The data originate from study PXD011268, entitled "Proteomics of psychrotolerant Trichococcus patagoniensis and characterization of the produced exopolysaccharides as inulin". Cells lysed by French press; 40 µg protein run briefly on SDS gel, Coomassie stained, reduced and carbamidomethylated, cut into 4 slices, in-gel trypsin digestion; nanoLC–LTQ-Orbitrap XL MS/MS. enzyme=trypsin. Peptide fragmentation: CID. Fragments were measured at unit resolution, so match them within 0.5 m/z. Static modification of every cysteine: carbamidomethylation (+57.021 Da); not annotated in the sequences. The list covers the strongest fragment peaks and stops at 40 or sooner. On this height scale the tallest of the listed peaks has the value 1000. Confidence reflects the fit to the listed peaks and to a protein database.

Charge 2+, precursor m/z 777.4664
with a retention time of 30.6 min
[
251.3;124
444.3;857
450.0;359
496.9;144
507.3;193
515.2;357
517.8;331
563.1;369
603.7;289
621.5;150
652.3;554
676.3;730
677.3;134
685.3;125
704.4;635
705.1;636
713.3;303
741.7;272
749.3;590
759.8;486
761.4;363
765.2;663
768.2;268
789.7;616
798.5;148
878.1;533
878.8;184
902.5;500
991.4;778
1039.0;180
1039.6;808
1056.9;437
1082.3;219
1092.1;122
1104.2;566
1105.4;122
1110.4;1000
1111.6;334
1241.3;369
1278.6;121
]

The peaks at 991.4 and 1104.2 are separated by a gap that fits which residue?
The gap comes to 112.8. The residue that fits is leucine or isoleucine (L/I), residue mass 113.1.

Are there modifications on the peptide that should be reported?
No modifications to list.

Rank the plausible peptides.
ALQHLLLLHAPAEK [0.99]

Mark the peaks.
444.3 (y4), 450.0 (b4), 515.2 (y5), 563.1 (b5), 621.5 (y11²⁺), 652.3 (y6), 676.3 (b6), 677.3 (b6 M+1), 685.3 (y12²⁺), 704.4 (b13²⁺), 741.7 (y13²⁺), 765.2 (y7), 768.2 (p-H2O²⁺), 878.1 (y8), 902.5 (b8), 991.4 (y9), 1039.6 (b9), 1104.2 (y10), 1105.4 (y10 M+1), 1110.4 (b10), 1278.6 (b12)

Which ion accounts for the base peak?
Peak at m/z 1110.4, assigned b10: the first 10 residues (ALQHLLLLHA), charge 1+.